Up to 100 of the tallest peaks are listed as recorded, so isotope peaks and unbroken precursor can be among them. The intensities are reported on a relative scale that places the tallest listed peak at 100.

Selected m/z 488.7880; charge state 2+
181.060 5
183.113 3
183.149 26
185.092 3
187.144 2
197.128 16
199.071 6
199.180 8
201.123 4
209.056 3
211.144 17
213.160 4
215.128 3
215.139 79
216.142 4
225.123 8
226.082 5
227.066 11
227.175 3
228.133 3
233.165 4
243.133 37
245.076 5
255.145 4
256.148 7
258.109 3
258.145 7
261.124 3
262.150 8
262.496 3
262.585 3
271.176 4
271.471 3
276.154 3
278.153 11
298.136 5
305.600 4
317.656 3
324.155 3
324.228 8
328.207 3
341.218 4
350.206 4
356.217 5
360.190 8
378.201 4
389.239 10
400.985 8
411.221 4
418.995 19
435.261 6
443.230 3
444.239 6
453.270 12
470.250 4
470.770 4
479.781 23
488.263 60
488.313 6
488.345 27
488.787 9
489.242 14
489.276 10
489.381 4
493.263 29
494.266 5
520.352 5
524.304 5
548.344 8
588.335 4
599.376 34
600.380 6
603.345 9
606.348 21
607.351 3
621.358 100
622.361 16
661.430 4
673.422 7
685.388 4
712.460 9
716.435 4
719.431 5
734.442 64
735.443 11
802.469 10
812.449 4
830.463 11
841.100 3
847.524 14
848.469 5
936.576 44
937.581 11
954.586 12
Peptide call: ELLPILEK plus a sodium ion in place of a proton (+21.982 Da), site not determined, probable
Source protein: Chaperonin GroEL (groEL, Q8KF02); Location: 232-239; Organism: Chlorobaculum tepidum
Interpreted peaks:
mz,ion
298.136,y2
411.221,y3
524.304,y4
621.358,y5
734.442,y6
847.524,y7
243.133,b2
356.217,b3
453.270,b4
830.463,b7
603.345,y5-H2O
716.435,y6-H2O
225.123,b2-H2O
435.261,b4-H2O
548.344,b5-H2O
661.430,b6-H2O
812.449,b7-H2O
215.139,a2
802.469,a7
479.781,parent-H2O^2
488.787,parent^2
183.149,int LP-CO
199.180,int LL-CO
211.144,int LP
227.175,int LL
324.228,int LLP
360.190,int ILE[+21.9819]-H2O
378.201,int ILE[+21.9819]
216.142,a2 isotope
622.361,y5 isotope
735.443,y6 isotope

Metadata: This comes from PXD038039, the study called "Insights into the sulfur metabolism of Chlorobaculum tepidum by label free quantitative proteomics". Organism of origin: Chlorobaculum tepidum TLS. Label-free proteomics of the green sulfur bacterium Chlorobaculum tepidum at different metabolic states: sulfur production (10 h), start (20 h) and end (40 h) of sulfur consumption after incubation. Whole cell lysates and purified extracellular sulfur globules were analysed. Conditions of this sample: material: whole cell lysate; time: 40 hours post incubation. Proteolytic enzyme: trypsin. MS2 fragmentation method: HCD.